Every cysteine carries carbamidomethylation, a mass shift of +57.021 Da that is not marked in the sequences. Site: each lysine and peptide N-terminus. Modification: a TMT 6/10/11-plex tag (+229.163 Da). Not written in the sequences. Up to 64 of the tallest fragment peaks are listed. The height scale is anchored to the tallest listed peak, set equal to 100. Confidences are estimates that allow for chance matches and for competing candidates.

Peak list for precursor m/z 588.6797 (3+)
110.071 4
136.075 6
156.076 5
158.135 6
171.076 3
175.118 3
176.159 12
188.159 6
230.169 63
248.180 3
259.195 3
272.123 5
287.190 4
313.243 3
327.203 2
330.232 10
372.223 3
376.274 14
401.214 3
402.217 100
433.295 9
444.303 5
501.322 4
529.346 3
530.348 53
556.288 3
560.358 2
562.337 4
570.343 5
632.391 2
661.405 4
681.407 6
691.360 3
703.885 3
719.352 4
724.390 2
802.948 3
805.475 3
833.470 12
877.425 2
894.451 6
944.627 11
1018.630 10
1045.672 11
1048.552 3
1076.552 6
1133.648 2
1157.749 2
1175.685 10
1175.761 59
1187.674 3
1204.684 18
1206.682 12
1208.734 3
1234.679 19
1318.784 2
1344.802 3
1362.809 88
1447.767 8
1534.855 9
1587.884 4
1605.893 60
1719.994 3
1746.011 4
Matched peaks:
- 376.274: y1
- 433.295: y2
- 530.348: y3
- 444.303: y4^2+
- 944.627: y5
- 1045.672: y6
- 1208.734: y7
- 1362.809: y9
- 287.190: b1
- 402.217: b2
- 556.288: b4
- 719.352: b5
- 877.425: b7
- 1234.679: b8
- 1344.802: y9-H2O
- 259.195: a1
- 691.360: a5
- 1206.682: a8
- 833.470: internal PGYTGK
- 136.075: immonium Y
- 230.169: whole tag
Ranking:
- GDPGYTGKPGK, 99%
Precursor error: -0.8 ppm
Share of listed intensity explained: 58%
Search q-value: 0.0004
Protein's organism: Nematostella vectensis
Precursor neutral mass: 1763.017 Da

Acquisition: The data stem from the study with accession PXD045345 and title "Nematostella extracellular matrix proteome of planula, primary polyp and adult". Sample from Nematostella vectensis. Proteolysis: trypsin. Recorded on Q Exactive.